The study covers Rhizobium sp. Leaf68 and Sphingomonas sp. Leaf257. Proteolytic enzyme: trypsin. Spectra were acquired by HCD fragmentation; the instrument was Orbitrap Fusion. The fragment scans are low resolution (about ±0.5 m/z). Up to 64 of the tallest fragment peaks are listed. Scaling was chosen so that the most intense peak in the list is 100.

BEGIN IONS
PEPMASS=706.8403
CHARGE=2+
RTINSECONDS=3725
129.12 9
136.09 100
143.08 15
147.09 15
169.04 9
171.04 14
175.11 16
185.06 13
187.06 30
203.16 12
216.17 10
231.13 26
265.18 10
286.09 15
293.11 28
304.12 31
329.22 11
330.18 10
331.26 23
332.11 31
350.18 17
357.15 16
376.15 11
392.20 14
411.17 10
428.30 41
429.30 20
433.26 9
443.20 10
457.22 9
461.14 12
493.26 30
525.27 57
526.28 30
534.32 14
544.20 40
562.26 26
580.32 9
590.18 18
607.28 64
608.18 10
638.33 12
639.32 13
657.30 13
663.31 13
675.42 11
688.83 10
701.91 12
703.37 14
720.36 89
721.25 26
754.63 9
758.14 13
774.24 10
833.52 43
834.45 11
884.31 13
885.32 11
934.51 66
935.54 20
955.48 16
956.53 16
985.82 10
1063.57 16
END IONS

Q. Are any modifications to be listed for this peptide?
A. Nope.

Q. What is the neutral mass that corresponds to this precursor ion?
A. M = (m/z − 1.00728) × 2 = 1411.666 Da.

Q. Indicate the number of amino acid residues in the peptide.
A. Length: 12 residues.

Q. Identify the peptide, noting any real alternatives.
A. EGYETLLNTNMK
P(correct): 99%

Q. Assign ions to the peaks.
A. 129.12 y1-H2O, 136.09 imm Y, 147.09 y1, 169.04 b2-H2O, 187.06 b2, 332.11 b3-H2O, 350.18 b3, 392.20 y3, 461.14 b4-H2O, 493.26 y4, 562.26 b5-H2O, 580.32 b5, 607.28 y5, 608.18 y5 isotope, 703.37 y6-NH3, 720.36 y6, 721.25 y6 isotope, 833.52 y7, 834.45 y7 isotope, 934.51 y8, 935.54 y8 isotope, 1063.57 y9

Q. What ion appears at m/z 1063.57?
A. mz=1063.57; ion=y9; description=the last 9 residues (ETLLNTNMK), charge 1+

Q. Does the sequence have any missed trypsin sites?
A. No missed sites.

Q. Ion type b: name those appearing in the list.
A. b2, b3 and b5.

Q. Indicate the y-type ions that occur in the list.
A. y1, y3, y4, y5, y6, y7, y8 and y9.